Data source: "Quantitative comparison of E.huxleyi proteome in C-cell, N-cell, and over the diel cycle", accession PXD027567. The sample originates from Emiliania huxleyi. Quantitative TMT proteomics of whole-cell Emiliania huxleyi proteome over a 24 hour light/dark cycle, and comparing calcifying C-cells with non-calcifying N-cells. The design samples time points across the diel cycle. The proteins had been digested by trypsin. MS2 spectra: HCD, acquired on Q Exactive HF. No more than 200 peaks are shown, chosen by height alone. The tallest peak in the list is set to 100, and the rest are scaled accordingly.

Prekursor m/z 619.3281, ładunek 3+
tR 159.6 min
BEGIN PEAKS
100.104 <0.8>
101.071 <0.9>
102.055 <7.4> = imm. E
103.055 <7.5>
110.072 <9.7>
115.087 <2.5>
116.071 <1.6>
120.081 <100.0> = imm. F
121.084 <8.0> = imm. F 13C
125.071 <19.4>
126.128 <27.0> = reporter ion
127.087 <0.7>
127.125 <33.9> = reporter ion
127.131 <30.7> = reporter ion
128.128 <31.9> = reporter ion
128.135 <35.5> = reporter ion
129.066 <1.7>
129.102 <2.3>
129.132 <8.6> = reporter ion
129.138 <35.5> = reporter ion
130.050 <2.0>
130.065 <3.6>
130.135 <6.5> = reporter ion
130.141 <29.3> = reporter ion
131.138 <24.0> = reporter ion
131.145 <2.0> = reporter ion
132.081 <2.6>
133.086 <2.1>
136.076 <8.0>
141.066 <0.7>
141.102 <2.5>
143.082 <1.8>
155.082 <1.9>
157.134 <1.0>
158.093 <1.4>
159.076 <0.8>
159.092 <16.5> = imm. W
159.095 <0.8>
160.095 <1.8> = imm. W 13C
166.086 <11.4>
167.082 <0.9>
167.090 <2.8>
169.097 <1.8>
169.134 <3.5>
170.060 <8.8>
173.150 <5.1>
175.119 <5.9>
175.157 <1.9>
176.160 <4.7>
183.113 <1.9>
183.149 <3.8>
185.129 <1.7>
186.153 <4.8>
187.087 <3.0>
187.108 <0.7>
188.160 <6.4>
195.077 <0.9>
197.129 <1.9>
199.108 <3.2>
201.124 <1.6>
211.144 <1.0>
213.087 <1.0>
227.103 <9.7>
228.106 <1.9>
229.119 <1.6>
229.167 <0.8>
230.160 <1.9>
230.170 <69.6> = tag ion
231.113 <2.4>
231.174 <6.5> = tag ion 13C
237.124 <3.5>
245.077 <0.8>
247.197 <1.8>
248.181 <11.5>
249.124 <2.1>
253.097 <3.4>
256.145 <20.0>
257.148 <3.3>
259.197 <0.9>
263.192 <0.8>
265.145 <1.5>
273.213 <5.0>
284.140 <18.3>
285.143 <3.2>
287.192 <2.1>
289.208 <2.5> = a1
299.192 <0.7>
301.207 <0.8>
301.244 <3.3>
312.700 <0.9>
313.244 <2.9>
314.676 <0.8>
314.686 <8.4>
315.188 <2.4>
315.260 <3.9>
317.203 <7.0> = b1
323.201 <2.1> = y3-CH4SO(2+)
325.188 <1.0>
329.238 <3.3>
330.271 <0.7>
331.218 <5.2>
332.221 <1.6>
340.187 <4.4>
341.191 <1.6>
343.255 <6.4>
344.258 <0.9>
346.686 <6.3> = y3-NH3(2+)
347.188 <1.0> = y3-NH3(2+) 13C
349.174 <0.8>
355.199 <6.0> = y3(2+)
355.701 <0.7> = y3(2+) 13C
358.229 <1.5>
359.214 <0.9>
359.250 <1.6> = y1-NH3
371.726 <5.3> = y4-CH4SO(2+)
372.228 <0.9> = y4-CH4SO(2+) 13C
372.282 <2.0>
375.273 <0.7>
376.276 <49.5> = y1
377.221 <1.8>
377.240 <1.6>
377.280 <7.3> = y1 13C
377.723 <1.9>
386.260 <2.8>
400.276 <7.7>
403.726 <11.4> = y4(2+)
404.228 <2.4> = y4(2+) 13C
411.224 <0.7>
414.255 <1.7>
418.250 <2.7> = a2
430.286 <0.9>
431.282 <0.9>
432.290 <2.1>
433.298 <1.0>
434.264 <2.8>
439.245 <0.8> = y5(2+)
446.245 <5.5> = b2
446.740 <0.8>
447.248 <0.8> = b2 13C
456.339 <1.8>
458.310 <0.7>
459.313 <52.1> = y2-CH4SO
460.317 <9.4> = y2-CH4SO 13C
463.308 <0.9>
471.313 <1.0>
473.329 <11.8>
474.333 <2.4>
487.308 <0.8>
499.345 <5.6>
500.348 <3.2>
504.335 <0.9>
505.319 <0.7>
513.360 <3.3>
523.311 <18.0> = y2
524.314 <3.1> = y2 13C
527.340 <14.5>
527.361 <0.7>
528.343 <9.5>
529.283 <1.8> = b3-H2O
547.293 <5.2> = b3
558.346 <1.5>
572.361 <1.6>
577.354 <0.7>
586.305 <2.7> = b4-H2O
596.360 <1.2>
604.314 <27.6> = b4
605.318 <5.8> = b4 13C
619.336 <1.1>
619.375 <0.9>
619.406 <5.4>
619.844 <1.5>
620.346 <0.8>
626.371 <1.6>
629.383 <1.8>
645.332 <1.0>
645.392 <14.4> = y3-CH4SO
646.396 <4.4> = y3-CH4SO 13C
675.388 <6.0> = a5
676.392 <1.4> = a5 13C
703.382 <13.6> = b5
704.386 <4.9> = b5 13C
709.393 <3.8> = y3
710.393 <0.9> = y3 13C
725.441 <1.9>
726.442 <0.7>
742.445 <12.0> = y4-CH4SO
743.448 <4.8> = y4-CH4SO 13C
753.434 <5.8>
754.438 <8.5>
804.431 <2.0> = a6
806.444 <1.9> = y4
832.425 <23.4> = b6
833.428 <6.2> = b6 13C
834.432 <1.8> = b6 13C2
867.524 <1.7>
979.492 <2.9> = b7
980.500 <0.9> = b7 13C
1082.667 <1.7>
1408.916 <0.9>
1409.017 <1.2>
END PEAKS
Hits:
1. [TMT6plex]-SETGVEFAPWM[Oxidation]K[TMT6plex], probability 0.99
Modifications: a TMT 6/10/11-plex tag on the N-terminus, oxidation on M11 and a TMT 6/10/11-plex tag on K12
Elemental formula: C79[13C]8H132N16[15N]2O24S
Theoretical neutral mass: 1854.9592 Da
Error: +1.8 ppm
Matched intensity: 65%
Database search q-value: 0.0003
Order not shown by the fragments: none